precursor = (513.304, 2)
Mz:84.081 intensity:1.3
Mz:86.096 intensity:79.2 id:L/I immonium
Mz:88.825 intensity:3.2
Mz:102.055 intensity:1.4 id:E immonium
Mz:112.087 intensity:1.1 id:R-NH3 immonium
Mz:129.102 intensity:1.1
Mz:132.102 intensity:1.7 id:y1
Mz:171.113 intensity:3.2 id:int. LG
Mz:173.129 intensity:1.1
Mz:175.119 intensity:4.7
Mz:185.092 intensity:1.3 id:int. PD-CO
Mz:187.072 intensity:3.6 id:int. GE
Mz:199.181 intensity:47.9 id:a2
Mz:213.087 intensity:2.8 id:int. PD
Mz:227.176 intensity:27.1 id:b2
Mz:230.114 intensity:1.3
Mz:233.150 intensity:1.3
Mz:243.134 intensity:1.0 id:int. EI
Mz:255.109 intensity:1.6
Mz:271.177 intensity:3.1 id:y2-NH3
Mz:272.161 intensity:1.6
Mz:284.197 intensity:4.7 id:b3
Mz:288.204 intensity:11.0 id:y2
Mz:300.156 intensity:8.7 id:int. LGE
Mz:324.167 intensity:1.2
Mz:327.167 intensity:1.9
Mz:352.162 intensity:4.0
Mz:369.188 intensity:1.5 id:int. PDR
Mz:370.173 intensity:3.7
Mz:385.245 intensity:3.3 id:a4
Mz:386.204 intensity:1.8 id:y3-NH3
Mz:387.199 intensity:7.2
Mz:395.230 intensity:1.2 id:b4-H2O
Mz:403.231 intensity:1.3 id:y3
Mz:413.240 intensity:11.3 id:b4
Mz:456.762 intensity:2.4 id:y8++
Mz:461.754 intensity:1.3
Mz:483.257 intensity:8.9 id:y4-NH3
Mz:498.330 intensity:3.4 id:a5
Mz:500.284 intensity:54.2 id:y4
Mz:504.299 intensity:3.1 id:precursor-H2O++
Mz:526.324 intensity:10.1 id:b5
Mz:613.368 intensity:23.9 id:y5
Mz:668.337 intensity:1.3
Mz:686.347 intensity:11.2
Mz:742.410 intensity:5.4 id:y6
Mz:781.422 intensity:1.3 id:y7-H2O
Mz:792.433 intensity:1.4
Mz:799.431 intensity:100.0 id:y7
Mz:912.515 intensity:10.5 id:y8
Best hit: LLGEIPDRL
Estimated confidence: 99%
Mods: none | Chemical formula: C46H80N12O14 | Matched intensity: 90% | Backbone bonds with an ion: 8 of 8 | Source protein: 26S proteasome non-ATPase regulatory subunit 3 (PSMD3, O43242) | Organism: Homo sapiens | Measured neutral mass: 1024.593 Da | Residues the ladder does not order: none

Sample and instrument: The biological source of the sample is Homo sapiens. Conditions of this sample: run type: fraction series; strain: SK-N-MC expressing HLA-A*02:01; material: cells; health: Ewing sarcoma; treatment: interferon gamma; dose: 100 IU/mL; time: 24 h; extract: HLA class I peptides (bb7.2 immunoprecipitation); fraction: 4. Enzyme field: none; sample not digested. The spectra come from Orbitrap Fusion, and fragmentation was by HCD.